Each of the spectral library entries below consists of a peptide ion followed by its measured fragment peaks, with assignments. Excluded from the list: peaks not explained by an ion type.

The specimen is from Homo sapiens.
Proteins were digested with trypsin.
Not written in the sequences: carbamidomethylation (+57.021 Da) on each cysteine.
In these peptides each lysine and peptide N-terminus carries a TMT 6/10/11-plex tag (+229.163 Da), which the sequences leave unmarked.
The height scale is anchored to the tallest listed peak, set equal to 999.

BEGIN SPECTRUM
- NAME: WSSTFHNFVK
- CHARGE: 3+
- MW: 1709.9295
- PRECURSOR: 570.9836
peak	mz	RelativeIntensity	ion
1	110.072	999	Imm-H
2	120.081	281	Imm-F
3	230.170	218	intact tag
4	252.109	38	internal HN
5	285.134	13	internal FH
6	376.276	269	y1
7	416.251	57	b1
8	475.345	162	y2
9	503.279	64	b2
10	545.266	36	b7²⁺
11	562.319	20	a3
12	590.313	86	b3
13	622.413	179	y3
14	663.365	67	a4
15	673.355	112	b4-H2O
16	691.361	265	b4
17	719.427	45	y4-NH3
18	736.454	163	y4
19	810.435	119	a5
20	820.426	76	b5-H2O
21	838.430	227	b5
22	873.518	15	y5
END SPECTRUM
Match probability: 99%

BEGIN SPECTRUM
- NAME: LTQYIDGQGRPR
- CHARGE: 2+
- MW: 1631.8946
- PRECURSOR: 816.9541
peak	mz	RelativeIntensity	ion
1	112.087	100	Imm-R-NH3
2	175.119	89	y1
3	230.170	999	intact tag
4	255.146	127	y2-NH3
5	272.172	340	y2
6	315.259	318	a1
7	343.254	425	b1
8	399.209	124	internal GQGR
9	416.305	65	a2
10	444.301	238	b2
11	544.364	90	a3
12	554.350	36	b3-H2O
13	572.360	339	b3
14	586.303	140	y10-H2O²⁺
15	653.346	441	y6-NH3
16	670.375	752	y6
17	681.377	41	b10²⁺
18	707.429	136	a4
19	735.423	308	b4
20	848.505	162	b5
21	945.523	40	b6-H2O
22	963.534	725	b6
23	1043.537	34	y9-H2O
24	1148.615	40	b8
25	1290.649	72	y11
26	1361.732	41	b10
END SPECTRUM
Match probability: 99%